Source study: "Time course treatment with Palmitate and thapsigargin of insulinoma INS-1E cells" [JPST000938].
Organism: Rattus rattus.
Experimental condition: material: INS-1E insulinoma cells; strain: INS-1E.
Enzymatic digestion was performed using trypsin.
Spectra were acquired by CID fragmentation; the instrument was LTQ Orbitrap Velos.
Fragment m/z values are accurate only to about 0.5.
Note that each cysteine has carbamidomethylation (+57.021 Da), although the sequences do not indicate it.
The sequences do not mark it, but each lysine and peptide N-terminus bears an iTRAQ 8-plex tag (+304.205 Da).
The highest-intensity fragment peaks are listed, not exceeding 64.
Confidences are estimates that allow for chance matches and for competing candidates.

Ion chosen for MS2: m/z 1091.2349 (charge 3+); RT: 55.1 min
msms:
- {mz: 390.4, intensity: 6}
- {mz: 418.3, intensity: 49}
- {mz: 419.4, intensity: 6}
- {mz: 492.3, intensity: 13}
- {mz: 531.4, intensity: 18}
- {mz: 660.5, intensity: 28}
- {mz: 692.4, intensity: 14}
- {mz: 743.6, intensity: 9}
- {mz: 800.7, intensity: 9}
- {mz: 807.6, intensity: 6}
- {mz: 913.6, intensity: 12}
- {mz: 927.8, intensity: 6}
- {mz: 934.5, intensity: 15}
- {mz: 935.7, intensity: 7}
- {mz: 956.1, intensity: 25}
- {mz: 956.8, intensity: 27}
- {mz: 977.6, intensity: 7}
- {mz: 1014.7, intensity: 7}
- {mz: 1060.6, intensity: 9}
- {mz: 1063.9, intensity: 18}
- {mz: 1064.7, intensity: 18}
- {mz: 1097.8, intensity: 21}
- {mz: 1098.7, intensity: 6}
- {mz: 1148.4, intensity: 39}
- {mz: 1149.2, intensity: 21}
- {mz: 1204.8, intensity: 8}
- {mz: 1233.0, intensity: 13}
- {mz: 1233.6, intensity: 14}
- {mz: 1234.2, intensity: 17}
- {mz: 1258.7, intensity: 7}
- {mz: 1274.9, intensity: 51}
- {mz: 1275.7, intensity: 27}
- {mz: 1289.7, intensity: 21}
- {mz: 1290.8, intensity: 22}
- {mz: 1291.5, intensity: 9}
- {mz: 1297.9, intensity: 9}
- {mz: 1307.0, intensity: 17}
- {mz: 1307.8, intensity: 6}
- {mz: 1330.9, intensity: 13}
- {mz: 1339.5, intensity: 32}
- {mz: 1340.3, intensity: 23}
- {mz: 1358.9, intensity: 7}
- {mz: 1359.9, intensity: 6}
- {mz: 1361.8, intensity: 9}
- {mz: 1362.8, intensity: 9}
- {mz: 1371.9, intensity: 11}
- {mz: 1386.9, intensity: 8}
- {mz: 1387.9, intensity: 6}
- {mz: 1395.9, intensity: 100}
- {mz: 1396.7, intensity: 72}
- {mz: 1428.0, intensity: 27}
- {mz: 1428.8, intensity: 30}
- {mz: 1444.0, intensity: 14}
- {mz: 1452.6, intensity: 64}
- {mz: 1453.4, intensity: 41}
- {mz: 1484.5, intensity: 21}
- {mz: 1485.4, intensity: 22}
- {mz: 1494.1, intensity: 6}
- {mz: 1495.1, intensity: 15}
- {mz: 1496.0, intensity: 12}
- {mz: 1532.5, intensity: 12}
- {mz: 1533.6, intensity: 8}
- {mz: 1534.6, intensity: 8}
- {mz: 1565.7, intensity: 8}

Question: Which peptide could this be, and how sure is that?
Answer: ILEM(+15.99)GITGPEGHALSRPEELEAEAVFR (0.99)

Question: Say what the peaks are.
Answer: y(4) at 492.3; y(6) at 692.4; y(8) at 934.5; y(11) at 1289.7; y(17)²⁺ at 956.1; y(20)²⁺ at 1097.8; y(21)²⁺ at 1148.4; y(23)²⁺ at 1233.6; y(24)²⁺ at 1307.0; y(26)²⁺ at 1428.0; b(1) at 418.3; b(2) at 531.4; b(3) at 660.5; b(4) at 807.6; b(6) at 977.6; b(10) at 1361.8; b(21)²⁺ at 1290.8; y(12)-NH3 at 1428.8; y(24)-H2O²⁺ at 1297.9; a(1) at 390.4; b(1)+i at 419.4; y(8)+i at 935.7

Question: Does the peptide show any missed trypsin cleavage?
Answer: No site was missed.

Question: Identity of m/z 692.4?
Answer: The signal at m/z 692.4 corresponds to y(6), namely the last 6 residues (AEAVFR), charge 1+.

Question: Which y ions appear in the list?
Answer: y4, y6, y8, y11, y17, y20, y21, y23, y24 and y26.